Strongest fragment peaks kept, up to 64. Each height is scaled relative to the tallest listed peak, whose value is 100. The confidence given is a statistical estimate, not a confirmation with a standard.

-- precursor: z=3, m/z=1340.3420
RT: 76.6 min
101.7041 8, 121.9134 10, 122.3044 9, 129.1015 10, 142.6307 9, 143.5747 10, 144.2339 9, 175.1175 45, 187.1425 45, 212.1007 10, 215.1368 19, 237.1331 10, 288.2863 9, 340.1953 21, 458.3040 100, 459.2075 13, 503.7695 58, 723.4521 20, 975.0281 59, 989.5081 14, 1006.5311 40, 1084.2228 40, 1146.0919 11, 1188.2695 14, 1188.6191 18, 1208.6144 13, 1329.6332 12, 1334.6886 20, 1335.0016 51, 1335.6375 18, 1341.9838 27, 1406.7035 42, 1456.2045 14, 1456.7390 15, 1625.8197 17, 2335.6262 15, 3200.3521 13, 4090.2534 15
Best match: TLEDYFPNKVHQQEVNEPFKVLELDNRYDVIAR (60%)
Neutral mass: 4018.004 Da
Assigned peaks: y1 = 175.12, a2 = 187.14, int. PN = 212.10, b2 = 215.14, int. VH = 237.13, int. PNK = 340.20, y4 = 458.30, b4 = 459.21, y8++ = 503.77, y8-NH3 = 989.51, y8 = 1006.53, y23++ = 1406.70, y27++ = 1625.82

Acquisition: The biological material was derived from Streptomyces coelicolor A3(2). YEME cultures treated with 0.25 µg/ml tetracycline for 2 h; 70S ribosomes purified by sucrose gradient, urea denatured, reduced, alkylated, trypsin digested, C18 cleaned; nanoLC C18 100 min gradient, Q Exactive HCD, label-free quantification in MaxQuant. Recorded for this sample: strain: A3(2); material: 70S ribosome fraction; genotype: wild type; treatment: untreated. The digest was prepared with trypsin. Instrument: Q Exactive, HCD.